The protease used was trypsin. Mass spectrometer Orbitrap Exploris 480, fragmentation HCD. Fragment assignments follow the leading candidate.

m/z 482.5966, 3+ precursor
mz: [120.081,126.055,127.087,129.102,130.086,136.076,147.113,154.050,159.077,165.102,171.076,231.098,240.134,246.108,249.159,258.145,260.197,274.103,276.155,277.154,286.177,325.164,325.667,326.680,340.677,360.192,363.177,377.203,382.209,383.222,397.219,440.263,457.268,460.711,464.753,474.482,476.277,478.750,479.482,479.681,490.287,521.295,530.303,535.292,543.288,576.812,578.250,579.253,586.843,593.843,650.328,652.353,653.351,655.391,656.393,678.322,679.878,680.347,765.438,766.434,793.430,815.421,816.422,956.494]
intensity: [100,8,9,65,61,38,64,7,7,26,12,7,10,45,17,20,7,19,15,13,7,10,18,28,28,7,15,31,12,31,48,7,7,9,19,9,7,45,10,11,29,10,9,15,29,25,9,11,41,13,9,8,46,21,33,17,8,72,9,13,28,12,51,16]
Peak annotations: 147.11: y(1) +K; 276.16: y(2) +E; 377.20: y(3) +T; 490.29: y(4) +L; 653.35: y(5) +Y; 766.43: y(6) +L; 530.30: y(8)++ +RH; 586.84: y(9)++ +L; 274.10: b(2) +[Carbamidomethyl]-SE; 543.29: b(4) +LR; 680.35: b(5) +H; 340.68: b(5)++; 793.43: b(6) +L; 397.22: b(6)++; 956.49: b(7) +Y; 478.75: b(7)++; 535.29: b(8)++ +L; 129.10: y(1)-H2O; 130.09: y(1)-NH3; 258.15: y(2)-H2O; 521.30: y(8)-H2O++; 576.81: b(9)-H2O++; 246.11: a(2); 652.35: a(5); 765.44: a(6); 231.10: int(TE); 249.16: int(LY-CO); 277.15: int(LY); 136.08: Imm-Y
Leading candidate: [Carbamidomethyl]-SELRHLYLTEK 55%; SE[Carbamidomethyl]LRHLYLTEK 30%
Measured neutral mass: 1444.768 Da